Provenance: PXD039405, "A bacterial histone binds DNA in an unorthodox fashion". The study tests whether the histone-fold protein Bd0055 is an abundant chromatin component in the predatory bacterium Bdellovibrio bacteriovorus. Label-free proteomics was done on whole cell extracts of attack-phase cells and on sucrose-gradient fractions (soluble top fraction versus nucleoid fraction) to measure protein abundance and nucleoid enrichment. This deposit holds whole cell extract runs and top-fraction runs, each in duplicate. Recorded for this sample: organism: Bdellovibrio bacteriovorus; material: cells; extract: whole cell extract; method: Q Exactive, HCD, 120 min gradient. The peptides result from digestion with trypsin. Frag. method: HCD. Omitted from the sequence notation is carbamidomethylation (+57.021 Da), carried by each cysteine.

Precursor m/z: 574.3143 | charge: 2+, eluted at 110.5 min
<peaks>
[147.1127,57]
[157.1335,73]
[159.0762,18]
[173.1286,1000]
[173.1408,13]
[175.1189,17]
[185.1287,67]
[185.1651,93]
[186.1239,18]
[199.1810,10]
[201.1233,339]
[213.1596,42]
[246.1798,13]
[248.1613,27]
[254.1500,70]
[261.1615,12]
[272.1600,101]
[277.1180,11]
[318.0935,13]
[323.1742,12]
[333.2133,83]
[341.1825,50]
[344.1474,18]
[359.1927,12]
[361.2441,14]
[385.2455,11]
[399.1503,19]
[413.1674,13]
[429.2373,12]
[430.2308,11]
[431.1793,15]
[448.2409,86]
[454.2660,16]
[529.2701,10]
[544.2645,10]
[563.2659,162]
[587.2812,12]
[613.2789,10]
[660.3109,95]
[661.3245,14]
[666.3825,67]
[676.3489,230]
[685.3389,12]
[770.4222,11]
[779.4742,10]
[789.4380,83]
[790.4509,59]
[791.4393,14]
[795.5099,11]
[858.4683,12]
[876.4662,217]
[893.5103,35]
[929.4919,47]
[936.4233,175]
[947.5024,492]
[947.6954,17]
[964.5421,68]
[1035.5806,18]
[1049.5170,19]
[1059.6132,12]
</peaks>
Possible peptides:
* SIASLIDDSVK (secure, 99%)
Mods: none | Chemical formula: C49H86N12O19 | Monoisotopic mass: 1146.6132 Da | Mass error: +0.7 ppm | Matched intensity: 74% | Bond coverage: 9 of 10 | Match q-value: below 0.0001 | Observed mass: 1146.614 Da | Stretches of unproven order: S1-I2
Peaks accounted for: {"147.1127": "y1", "246.1798": "y2", "333.2133": "y3", "448.2409": "y4", "563.2659": "y5", "676.3489": "y6", "789.4380": "y7", "876.4662": "y8", "947.5024": "y9", "201.1233": "b2", "272.1600": "b3", "359.1927": "b4", "430.2308": "y4-H2O", "929.4919": "y9-H2O", "254.1500": "b3-H2O", "341.1825": "b4-H2O", "454.2660": "b5-H2O", "173.1286": "a2", "159.0762": "internal-AS", "318.0935": "internal-DDS", "344.1474": "internal-IDD", "385.2455": "internal-IASL", "429.2373": "internal-SLID", "431.1793": "internal-IDDS"}
Looks chimeric with: LAANLSAFITK (2+, m/z 574.84): b2 185.1287, y2 248.1613, y3 361.2441, y6 666.3825, y8 893.5103, y9 964.5421, y10 1035.5806